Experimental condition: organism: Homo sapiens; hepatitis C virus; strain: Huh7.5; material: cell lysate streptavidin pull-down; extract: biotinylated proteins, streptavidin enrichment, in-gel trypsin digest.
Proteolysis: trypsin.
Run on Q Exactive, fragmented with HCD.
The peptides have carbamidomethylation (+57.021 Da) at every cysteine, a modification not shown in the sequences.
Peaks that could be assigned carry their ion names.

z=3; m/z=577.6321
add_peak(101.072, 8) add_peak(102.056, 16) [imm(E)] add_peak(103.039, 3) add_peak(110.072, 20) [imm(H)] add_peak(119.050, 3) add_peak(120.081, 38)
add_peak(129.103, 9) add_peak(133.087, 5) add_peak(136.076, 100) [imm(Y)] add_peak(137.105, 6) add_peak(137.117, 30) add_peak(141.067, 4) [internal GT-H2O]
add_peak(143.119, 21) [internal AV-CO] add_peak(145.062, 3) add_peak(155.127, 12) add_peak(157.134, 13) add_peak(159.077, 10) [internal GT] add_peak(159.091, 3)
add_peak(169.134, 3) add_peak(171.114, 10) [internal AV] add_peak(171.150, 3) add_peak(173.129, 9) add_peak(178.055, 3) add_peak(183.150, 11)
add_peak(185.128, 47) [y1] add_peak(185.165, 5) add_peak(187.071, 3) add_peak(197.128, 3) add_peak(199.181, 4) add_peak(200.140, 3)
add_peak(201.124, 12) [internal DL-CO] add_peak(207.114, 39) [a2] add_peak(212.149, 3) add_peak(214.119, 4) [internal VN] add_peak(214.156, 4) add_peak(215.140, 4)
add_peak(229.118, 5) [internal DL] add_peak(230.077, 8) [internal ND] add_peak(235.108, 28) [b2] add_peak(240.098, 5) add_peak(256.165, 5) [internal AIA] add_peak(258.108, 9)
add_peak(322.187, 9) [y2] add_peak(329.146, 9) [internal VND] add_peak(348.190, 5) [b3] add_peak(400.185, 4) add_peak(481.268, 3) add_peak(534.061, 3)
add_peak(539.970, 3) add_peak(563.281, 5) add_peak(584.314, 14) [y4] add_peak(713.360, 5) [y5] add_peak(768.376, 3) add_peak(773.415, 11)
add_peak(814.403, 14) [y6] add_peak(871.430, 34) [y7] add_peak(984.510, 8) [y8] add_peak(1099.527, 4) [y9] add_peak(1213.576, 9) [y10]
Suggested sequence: YAIAVNDLGTEYVHR[+10.0083] - firm, 99%
Molecular formula: C71[13C]6H117N17[15N]4O24
Calculated monoisotopic mass: 1729.8663 Da
Precursor error: +4.7 ppm
Bond coverage: 11 of 14
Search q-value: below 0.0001
Observed mass: 1729.874 Da
Order taken from the database: Y1-A2, A4-V5, Y12-V13